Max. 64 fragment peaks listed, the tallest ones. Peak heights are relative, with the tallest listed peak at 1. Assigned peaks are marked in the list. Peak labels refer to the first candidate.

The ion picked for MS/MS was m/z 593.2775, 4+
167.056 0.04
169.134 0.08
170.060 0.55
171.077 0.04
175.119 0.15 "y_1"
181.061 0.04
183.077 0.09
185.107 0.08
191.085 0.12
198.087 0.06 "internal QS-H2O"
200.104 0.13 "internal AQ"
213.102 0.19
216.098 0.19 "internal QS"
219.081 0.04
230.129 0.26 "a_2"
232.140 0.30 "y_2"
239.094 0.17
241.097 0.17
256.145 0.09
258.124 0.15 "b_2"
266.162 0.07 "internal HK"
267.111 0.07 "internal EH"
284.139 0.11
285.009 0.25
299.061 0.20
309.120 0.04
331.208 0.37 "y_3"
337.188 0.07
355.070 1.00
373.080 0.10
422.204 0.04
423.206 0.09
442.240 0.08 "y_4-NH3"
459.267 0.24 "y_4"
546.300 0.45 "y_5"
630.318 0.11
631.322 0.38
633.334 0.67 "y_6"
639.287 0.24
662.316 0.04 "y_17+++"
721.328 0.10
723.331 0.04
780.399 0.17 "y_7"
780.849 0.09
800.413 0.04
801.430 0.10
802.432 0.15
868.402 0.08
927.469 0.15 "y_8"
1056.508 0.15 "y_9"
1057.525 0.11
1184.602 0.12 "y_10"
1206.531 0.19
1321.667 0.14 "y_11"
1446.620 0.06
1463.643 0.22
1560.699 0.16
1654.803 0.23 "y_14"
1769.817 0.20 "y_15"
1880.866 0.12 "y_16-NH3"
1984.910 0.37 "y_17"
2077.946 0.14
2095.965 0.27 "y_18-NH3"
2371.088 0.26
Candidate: WAQSQDGFEHKEFFSSQVGR (99%)
Molecular formula: C106H148N30O33; Theoretical neutral mass: 2369.0825 Da; Bonds covered: 15 of 19; Protein: Beta-galactoside alpha-2,6-sialyltransferase 2 (ST6GAL2, Q96JF0); Protein positions: 99-118; Protein's organism: Homo sapiens

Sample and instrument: organism=Homo sapiens. Recorded for this sample: material: cerebrospinal fluid. Enzyme: trypsin. Instrument: Q Exactive. Note that fragments of known charge are reported as if singly charged.